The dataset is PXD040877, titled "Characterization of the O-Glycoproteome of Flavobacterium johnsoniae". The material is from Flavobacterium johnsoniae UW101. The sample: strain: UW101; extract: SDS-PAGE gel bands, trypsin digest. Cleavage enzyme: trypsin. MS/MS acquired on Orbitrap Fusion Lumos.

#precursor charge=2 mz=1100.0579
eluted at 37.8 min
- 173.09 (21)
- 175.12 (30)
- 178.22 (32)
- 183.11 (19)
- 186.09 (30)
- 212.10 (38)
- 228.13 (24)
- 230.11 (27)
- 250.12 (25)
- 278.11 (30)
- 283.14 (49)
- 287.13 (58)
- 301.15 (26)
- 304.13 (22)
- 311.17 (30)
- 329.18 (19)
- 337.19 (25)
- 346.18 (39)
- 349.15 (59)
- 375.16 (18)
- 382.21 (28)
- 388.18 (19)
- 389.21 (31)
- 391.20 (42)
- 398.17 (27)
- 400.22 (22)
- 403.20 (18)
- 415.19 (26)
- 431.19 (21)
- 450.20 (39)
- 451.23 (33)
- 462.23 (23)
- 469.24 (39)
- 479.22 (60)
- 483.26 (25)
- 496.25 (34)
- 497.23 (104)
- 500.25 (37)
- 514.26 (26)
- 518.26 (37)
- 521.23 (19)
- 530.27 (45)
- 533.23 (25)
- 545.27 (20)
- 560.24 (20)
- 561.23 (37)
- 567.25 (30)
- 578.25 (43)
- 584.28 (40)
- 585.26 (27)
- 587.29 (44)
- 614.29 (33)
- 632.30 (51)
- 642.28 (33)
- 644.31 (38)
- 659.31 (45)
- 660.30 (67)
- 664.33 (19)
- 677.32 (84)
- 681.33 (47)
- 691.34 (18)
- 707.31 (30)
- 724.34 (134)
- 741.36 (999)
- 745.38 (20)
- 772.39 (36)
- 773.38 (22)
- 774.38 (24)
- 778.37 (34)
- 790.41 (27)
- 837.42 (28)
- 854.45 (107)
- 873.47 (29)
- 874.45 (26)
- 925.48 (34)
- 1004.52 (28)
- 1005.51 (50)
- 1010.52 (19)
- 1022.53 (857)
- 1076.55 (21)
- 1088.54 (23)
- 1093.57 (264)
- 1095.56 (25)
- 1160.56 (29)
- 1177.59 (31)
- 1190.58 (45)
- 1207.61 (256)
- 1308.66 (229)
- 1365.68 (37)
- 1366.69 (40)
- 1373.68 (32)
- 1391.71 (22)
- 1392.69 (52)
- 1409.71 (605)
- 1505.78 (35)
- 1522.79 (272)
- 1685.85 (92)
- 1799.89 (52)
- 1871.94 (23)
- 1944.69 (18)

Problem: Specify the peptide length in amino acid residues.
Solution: It has 23 residues.

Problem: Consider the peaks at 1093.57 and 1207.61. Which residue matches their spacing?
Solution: A gap of 114.04 fits asparagine (N), residue mass 114.04.

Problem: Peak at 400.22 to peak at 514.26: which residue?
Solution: Measured gap 114.04 versus residue mass 114.04: a match to asparagine (N).

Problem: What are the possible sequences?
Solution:
1. VGATANYITTNAPALPGGPSGNR	firm, 99%

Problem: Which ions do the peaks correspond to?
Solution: 741.36 -> y8, 1022.53 -> y11, 1409.71 -> y15, 1522.79 -> y16, 1093.57 -> y12, 1207.61 -> y13, 1308.66 -> y14, 724.34 -> y8-NH3, 854.45 -> y9, 497.23 -> b6-NH3, 1685.85 -> y17, 677.32 -> b7, 660.30 -> b7-NH3, 349.15 -> int ANY, 287.13 -> int TAN, 1392.69 -> y15-NH3, 1799.89 -> y18, 1005.51 -> y11-NH3, 283.14 -> int NAP, 530.27 -> y5, 1190.58 -> y13-NH3, 659.31 -> b7-H2O, 587.29 -> y6, 391.20 -> int NYI, 450.20 -> int TANY, 346.18 -> y3, 212.10 -> int PGG, 644.31 -> y7, 772.39 -> b8-H2O, 1505.78 -> y16-NH3, 496.25 -> b6-H2O, 925.48 -> y10, 1177.59 -> b12, 186.09 -> int AN, 311.17 -> b4-H2O, 278.11 -> int NY, 175.12 -> y1, 1160.56 -> b12-NH3, 382.21 -> b5-H2O, 837.42 -> y9-NH3, 1004.52 -> y11-H2O, 230.11 -> int GAT, 790.41 -> b8, 301.15 -> int GATA, 514.26 -> b6, 250.12 -> int NY-CO, 228.13 -> b3, 1088.54 -> b11-H2O, 462.23 -> int ANYI, 773.38 -> b8-NH3, 400.22 -> b5, 1391.71 -> y15-H2O, 173.09 -> int AT, 1076.55 -> y12-NH3, 388.18 -> int TTNA, 329.18 -> b4

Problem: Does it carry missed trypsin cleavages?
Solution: No.

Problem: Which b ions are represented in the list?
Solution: b3, b4, b5, b6, b7, b8 and b12.

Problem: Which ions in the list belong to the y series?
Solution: y1, y3, y5, y6, y7, y8, y9, y10, y11, y12, y13, y14, y15, y16, y17 and y18.

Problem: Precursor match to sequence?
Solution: m/z calculated: 1100.0613. Resulting error: -3.1 ppm.